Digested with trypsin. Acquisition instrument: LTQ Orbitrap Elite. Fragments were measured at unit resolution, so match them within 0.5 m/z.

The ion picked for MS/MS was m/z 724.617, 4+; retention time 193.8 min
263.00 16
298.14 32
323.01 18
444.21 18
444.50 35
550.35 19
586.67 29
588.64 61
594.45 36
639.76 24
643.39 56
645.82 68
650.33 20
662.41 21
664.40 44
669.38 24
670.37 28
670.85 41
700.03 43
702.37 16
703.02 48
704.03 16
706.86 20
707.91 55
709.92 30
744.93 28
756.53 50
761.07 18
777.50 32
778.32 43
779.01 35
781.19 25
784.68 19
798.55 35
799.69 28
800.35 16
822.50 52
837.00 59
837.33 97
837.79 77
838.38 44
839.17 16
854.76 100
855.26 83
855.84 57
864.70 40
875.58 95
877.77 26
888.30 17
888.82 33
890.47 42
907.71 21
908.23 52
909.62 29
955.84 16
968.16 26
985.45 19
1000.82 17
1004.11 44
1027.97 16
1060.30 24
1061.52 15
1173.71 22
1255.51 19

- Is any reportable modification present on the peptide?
  Yes. Modification list: oxidation on M7.

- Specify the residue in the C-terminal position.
  Arginine (R).

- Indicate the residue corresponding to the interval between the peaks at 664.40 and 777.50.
  Taking the difference yields 113.10, in agreement with leucine or isoleucine (L/I), residue mass 113.08.

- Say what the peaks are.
  550.35 is y4 | 664.40 is y5 | 777.50 is y6 | 890.47 is y7 | 594.45 is y10 2+ | 761.07 is y13 2+ | 877.77 is y22 3+ | 798.55 is b14 2+ | 854.76 is b15 2+ | 968.16 is b17 2+ | 645.82 is b17 3+ | 669.38 is b18 3+ | 1060.30 is b19 2+ | 744.93 is b20 3+ | 1255.51 is b22 2+ | 837.33 is b22 3+ | 670.37 is a7

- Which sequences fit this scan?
  HGAVSVM(ox)QYRDDGYLPEALLNYLVR
How sure: 99%

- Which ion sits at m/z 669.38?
  Peak m/z 669.38 -> b18 3+: the first 18 residues (HGAVSVMQYRDDGYLPEA), charge 3+.

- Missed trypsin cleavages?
  Missed cleavages: 1; C-terminal to R10.

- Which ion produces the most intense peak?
  The peak at m/z 854.76 is assigned to b15 2+, which represents the first 15 residues (HGAVSVMQYRDDGYL), charge 2+.